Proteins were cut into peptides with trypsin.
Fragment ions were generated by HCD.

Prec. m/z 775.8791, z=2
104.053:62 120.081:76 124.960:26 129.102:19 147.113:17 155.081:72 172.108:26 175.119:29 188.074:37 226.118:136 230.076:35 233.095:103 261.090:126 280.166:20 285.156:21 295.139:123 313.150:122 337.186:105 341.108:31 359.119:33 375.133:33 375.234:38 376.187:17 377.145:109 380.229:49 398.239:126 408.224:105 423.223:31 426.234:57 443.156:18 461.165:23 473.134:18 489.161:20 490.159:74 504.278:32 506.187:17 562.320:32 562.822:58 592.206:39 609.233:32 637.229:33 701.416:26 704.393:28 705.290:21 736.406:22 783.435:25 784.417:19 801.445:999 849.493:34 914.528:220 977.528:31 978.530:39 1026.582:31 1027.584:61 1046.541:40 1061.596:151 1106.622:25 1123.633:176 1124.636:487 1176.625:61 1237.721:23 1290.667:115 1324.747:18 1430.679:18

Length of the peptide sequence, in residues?
13 residues.

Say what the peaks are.
175.119 is y1, 375.234 is y3, 504.278 is y4, 704.393 is y6, 801.445 is y7, 914.528 is y8, 1061.596 is y9, 1176.625 is y10, 1290.667 is y11, 261.090 is b2, 375.133 is b3, 490.159 is b4, 637.229 is b5, 783.435 is y7-H2O, 784.417 is y7-NH3, 473.134 is b4-NH3, 233.095 is a2, 609.233 is a5, 230.076 is int ND, 341.108 is int END-H2O, 359.119 is int END, 376.187 is int DFL, 377.145 is int NDF, 506.187 is int ENDF, 104.053 is immonium M, 120.081 is immonium F

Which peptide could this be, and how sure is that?
  MENDFLPSLELSR | 0.99

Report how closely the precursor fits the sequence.
Error in ppm: -0.6 (calculated m/z 775.8796).

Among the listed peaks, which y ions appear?
y1, y3, y4, y6, y7, y8, y9, y10 and y11.

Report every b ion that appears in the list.
b2, b3, b4 and b5.